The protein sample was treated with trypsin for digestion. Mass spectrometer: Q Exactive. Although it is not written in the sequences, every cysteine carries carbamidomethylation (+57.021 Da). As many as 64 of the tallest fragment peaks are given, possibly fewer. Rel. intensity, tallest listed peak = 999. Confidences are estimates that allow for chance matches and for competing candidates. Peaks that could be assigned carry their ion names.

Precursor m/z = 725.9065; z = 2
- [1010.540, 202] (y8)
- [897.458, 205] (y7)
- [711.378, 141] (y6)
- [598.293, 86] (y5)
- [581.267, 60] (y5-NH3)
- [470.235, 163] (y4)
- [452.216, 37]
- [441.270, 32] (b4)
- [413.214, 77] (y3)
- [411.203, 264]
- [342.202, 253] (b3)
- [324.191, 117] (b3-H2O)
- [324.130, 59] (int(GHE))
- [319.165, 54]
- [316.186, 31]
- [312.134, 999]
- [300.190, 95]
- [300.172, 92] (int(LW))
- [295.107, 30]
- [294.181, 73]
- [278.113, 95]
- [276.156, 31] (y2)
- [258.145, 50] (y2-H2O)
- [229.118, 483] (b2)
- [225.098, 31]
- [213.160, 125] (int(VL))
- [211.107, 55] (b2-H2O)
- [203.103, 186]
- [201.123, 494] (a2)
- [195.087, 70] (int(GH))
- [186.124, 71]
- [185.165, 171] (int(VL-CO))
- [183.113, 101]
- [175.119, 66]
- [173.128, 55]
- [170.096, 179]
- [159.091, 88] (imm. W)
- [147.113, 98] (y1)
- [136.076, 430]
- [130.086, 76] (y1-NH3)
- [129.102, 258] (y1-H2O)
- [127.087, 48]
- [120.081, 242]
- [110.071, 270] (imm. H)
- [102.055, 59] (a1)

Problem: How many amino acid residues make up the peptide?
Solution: 12 residues.

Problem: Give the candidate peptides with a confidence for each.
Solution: EVLVLWLQGHEK (confidence 99%)

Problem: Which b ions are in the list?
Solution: b2, b3 and b4.